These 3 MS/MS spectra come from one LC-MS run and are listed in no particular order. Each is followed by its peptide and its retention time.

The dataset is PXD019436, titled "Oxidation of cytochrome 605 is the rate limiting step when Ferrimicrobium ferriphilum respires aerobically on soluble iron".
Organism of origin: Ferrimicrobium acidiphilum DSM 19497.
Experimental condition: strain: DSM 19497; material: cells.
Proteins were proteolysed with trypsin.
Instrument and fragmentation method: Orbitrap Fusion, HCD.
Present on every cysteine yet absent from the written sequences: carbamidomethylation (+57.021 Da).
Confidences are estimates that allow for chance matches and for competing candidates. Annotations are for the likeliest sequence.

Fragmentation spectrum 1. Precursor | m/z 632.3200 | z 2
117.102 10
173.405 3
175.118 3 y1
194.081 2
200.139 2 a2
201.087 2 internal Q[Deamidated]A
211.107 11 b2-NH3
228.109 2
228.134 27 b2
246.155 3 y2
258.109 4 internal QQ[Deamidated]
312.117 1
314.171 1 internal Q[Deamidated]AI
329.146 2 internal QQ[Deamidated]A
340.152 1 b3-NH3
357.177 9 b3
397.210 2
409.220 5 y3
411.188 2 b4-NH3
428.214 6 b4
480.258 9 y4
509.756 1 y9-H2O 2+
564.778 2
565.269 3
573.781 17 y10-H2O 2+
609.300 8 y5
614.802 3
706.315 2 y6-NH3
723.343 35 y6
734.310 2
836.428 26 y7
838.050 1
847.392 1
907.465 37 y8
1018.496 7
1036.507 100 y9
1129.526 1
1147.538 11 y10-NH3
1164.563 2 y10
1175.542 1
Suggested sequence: VQQ[Deamidated]AINEAYAR [secure, 99%]
RT: 23.3 min

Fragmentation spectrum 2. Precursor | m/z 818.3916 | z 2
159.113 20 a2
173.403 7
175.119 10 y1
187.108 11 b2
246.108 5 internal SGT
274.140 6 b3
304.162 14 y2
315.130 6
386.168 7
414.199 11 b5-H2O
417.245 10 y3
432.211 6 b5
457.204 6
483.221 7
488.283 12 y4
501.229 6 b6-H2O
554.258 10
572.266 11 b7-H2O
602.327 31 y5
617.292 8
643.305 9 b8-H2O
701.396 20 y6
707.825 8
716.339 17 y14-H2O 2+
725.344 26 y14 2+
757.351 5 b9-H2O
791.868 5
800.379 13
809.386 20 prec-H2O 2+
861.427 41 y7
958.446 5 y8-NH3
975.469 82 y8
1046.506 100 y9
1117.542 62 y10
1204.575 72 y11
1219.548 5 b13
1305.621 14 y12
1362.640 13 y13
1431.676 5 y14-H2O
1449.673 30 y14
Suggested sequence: SVSGTSAANCVNALQ[Deamidated]R [secure, 99%]
RT: 26.4 min

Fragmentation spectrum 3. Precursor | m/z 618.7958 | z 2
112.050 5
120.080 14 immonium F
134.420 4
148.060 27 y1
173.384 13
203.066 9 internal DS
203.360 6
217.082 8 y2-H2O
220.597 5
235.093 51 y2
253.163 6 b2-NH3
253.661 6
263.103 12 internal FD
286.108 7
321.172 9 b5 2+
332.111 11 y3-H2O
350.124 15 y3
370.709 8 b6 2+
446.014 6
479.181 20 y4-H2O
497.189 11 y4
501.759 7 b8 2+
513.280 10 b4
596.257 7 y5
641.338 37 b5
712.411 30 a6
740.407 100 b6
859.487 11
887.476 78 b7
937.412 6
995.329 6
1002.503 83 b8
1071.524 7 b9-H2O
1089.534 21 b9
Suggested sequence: LRDQQVFDSE [secure, 99%]
RT: 26.2 min